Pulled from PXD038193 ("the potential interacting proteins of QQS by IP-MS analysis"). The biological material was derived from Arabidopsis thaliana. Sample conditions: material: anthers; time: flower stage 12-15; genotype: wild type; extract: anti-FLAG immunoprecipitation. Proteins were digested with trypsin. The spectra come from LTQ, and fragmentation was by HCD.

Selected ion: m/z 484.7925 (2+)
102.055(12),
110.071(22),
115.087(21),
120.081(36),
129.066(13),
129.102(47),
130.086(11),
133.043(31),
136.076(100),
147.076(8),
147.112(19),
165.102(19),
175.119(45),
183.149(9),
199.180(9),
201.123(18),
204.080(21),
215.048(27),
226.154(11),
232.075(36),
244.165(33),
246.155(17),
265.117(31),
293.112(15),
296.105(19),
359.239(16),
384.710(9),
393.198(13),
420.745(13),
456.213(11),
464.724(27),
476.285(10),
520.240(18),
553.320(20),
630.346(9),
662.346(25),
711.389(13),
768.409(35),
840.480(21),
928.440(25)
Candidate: KPIEVSAPK 0.90
Mods: none
Error: +0.2 ppm
Share of listed intensity explained: 20%
Annotation:
102.055 → Imm-E
129.102 → y1-H2O
130.086 → y1-NH3
147.112 → y1
226.154 → b2
244.165 → y2
420.745 → y8 2+
630.346 → y6
840.480 → y8
Probable co-eluting peptide: AC(+57.02)YEC(+57.02)GGTGHLAR/3 at m/z 484.54, with y1 175.119, b2 232.075, y2 246.155, y3 359.239, y5 553.320, y7 711.389, y8 768.409, y9 928.440